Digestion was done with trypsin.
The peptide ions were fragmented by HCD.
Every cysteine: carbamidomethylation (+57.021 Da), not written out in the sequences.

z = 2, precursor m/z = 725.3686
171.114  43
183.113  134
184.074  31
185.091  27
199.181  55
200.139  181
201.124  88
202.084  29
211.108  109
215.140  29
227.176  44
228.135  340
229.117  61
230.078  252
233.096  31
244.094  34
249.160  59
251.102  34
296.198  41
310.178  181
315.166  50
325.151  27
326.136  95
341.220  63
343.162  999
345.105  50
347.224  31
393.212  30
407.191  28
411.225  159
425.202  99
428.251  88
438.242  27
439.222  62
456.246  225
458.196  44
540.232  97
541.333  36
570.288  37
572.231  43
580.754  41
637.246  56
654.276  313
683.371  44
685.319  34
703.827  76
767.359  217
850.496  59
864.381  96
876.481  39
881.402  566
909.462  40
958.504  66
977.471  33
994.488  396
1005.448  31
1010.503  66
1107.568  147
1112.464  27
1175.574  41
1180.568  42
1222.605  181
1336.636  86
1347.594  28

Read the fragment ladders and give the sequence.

A precursor at m/z 725.3686 with charge 2+ means a neutral mass of 1448.723 Da.

y ladder from the C-terminus, baseline water + proton = 19.018:
y2 310.178: +291.160 = perhaps K + Y (order unknown)
y3 425.202: +115.024 = D
y4 540.232: +115.030 = D
y5 654.276: +114.044 = N
y6 767.359: +113.083 = L/I
y7 881.402: +114.043 = N
y8 994.488: +113.086 = L/I
y9 1107.568: +113.080 = L/I
y10 1222.605: +115.037 = D
y11 1336.636: +114.031 = N
The gap from the last y ion to the whole peptide (MH+) is 113.09, which corresponds to L/I

b series, N-terminal residue first, counted from a proton (1.007):
b2 228.135: +227.128 = perhaps A + R, or L/I + N, or Q + V (order unknown)
b3 343.162: +115.027 = D
b4 456.246: +113.084 = L/I
b6 683.371: +227.125 = perhaps A + R, or L/I + N, or Q + V (order unknown)

Reading, N- to C-terminus: LNDLLNLNDD<gap 291.160> (unresolved stretches are given as masses). I and L are not distinguished.

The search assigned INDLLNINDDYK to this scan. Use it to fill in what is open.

YK accounts for the 291.160 gap (calc. 291.158).
Its calculated mass is 1448.715 Da, and the precursor gives 1448.723.

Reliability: 99%
Ion assignments: LL-CO internal at 199.181 | a2 at 200.139 | DL-CO internal at 201.124 | ND-CO internal at 202.084 | b2-NH3 at 211.108 | LL internal at 227.176 | b2 at 228.135 | DL internal at 229.117 | ND internal at 230.078 | y2 at 310.178 | a3 at 315.166 | b3-H2O at 325.151 | b3-NH3 at 326.136 | LLN internal at 341.220 | b3 at 343.162 | NDD internal at 345.105 | y3-H2O at 407.191 | y3 at 425.202 | a4 at 428.251 | b4-H2O at 438.242 | b4-NH3 at 439.222 | b4 at 456.246 | y4 at 540.232 | y5-NH3 at 637.246 | y5 at 654.276 | b6 at 683.371 | y6 at 767.359 | y7-NH3 at 864.381 | y7 at 881.402 | y8-NH3 at 977.471 | y8 at 994.488 | y9 at 1107.568 | y10 at 1222.605 | y11 at 1336.636